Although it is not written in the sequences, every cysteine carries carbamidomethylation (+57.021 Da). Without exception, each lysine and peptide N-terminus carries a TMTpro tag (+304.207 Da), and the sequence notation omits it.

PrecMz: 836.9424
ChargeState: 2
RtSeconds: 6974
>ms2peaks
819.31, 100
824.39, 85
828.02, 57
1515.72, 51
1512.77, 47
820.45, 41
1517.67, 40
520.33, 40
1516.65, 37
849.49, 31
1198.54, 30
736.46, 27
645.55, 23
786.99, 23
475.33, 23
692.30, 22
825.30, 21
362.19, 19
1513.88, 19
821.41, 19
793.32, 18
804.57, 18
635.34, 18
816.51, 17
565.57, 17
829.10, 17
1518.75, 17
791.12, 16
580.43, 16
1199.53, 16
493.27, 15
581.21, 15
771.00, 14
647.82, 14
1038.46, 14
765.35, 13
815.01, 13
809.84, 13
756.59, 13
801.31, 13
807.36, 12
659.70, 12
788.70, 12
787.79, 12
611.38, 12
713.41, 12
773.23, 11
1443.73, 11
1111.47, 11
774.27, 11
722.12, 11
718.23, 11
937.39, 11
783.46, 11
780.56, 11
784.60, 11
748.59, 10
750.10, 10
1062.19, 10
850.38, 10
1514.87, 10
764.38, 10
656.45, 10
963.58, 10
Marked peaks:
824.39,y8
828.02,p-H2O(2+)
849.49,b5
1198.54,y11
736.46,b4
475.33,b2
825.30,y8 13C
362.19,b1
635.34,b3
1199.53,y11 13C
493.27,y5
1038.46,y10
807.36,y8-NH3
937.39,y9
850.38,b5 13C
656.45,y12(2+)
Interpretation: GICTLPSFFGGGR [confident]
Elemental formula: C69[13C]7H118N18[15N]2O20S
Protein match: APC membrane recruitment protein 1 (AMER1, Q5JTC6)
Species: Homo sapiens

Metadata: Source species: Homo sapiens. Biotin-labelled proteins captured on streptavidin magnetic beads, eluted by boiling, digested, TMT labelled, peptides fractionated; LC-MS/MS on Q Exactive Orbitrap. The sample: strain: HEK293; material: streptavidin pulldown of cell lysate; extract: biotinylated proteins (BASU proximity labelling, streptavidin enrichment); mixed conditions: ZIKV sfRNA-BoxB or control RNA motif, Zika virus or mock infection. Proteins were proteolysed with trypsin. Instrument: Q Exactive HF, CID. The fragment scans are low resolution (about ±0.5 m/z).